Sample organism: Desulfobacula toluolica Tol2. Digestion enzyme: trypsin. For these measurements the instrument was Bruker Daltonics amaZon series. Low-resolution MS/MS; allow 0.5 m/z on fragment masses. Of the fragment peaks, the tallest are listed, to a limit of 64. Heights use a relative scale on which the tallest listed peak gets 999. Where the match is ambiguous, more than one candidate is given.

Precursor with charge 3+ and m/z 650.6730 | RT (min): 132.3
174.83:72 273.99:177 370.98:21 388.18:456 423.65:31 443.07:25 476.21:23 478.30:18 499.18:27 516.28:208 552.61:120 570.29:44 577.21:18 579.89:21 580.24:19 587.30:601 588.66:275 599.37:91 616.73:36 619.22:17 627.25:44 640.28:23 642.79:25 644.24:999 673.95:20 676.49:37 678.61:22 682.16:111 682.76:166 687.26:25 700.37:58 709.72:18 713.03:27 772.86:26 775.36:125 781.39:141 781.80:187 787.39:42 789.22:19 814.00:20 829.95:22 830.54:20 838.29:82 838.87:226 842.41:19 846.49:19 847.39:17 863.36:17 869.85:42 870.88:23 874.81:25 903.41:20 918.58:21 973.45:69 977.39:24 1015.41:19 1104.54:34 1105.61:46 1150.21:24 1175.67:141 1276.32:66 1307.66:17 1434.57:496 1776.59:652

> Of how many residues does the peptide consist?
18 residues long.

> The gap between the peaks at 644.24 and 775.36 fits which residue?
The step is 131.12; methionine (M) has residue mass 131.04 and matches it.

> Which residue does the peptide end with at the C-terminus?
The residue is arginine (R).

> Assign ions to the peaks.
644.24 (y6), 587.30 (y5), 1434.57 (b14), 388.18 (y3), 588.66 (b11^2), 838.87 (b16^2), 516.28 (y4), 273.99 (y2), 682.76 (b13^2), 781.39 (y15^2), 1175.67 (b11), 775.36 (y7), 552.61 (b10^2), 599.37 (b5), 838.29 (y16^2), 973.45 (b9), 700.37 (b6), 627.25 (y6-NH3), 570.29 (y5-NH3), 676.49 (y13^2), 616.73 (y12-H2O^2), 1104.54 (b10), 423.65 (y8^2), 499.18 (y4-NH3), 977.39 (y9)

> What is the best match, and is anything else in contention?
1. FQIPITTTAMAMGAQNVR [99%]

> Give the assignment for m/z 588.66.
Peak at m/z 588.66, assigned b11^2: the first 11 residues (FQIPITTTAMA), charge 2+.

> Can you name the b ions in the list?
b5, b6, b9, b10, b11, b13, b14 and b16.